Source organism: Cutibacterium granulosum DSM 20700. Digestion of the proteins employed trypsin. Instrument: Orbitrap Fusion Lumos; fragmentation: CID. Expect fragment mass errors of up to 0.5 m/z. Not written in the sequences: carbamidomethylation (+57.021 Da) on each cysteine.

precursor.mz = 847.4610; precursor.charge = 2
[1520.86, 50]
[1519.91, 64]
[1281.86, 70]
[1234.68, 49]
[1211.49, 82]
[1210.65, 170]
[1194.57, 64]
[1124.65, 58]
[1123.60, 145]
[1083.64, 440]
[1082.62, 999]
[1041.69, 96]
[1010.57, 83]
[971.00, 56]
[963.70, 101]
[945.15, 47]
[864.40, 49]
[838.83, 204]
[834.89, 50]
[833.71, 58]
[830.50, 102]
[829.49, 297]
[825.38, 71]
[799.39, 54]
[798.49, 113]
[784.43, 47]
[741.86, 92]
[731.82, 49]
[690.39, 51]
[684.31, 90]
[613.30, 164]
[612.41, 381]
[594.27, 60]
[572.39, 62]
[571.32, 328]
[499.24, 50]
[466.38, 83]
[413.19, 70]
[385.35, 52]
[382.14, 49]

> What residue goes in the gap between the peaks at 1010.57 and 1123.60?
The gap equals 113.03 and corresponds to leucine or isoleucine (L/I), which has a residue mass of 113.08.

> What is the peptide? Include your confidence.
VIVTAQPDADLPEAVR
Conf.: 99%

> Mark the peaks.
mz,ion
571.32,y5+
684.31,y6+
1082.62,y10+
1210.65,y11+
741.86,y14++
413.19,b4+
612.41,b6+
1010.57,b10+
1123.60,b11+
1519.91,b15+
466.38,b5-H2O+
594.27,b6-H2O+
385.35,a4+
838.83,parent-H2O++
572.39,y5+ iso1
613.30,b6+ iso1
1083.64,y10+ iso1
1124.65,b11+ iso1
1211.49,y11+ iso1
1520.86,b15+ iso1

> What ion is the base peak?
For m/z 1082.62, the assignment is y10+: the last 10 residues (PDADLPEAVR), charge 1+.